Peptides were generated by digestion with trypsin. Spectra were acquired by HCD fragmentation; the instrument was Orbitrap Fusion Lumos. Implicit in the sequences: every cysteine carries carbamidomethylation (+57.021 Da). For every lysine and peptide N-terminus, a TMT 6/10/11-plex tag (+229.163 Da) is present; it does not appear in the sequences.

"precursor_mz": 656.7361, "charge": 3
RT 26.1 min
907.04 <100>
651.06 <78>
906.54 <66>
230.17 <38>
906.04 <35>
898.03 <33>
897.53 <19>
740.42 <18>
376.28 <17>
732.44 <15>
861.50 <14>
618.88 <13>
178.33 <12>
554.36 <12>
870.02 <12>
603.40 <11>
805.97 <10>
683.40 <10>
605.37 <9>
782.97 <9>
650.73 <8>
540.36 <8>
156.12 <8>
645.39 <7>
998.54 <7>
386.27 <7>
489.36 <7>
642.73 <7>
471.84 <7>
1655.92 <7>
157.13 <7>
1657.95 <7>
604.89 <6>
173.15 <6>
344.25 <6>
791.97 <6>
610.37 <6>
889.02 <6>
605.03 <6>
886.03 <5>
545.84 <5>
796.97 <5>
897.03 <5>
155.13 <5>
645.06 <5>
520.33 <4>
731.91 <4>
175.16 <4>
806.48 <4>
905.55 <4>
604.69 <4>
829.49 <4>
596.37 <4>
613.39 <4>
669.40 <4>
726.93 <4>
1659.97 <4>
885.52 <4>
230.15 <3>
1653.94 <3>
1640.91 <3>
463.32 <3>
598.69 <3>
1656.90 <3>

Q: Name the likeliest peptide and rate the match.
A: RLNKHEENLK
Assignment confidence: 99%
Other contenders: nothing close

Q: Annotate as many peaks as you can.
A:
  230.17 tag ion
  376.28 y1
  386.27 b1
  489.36 y2
  545.84 b5-17^2
  554.36 b5^2
  596.37 b3-17
  603.40 y3
  610.37 b6-17^2
  613.39 b3
  618.88 b6^2
  650.73 precursor-18^3
  651.06 precursor-17^3
  669.40 y7-18^2
  683.40 b7^2
  731.91 b8-17^2
  732.44 y4
  740.42 b8^2
  782.97 y9-18^2
  791.97 y9^2
  796.97 b9^2
  861.50 y5
  998.54 y6

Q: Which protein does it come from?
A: Large ribosomal subunit protein uL29 (RPL35, P42766), residues 94 to 103.

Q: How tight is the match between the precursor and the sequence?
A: The calculated value is m/z 656.7368, and the resulting error is -1.0 ppm.

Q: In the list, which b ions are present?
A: b1, b3, b5, b6, b7, b8 and b9.

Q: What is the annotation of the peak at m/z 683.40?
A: That peak, m/z 683.40, is b7^2: the first 7 residues (RLNKHEE), charge 2+.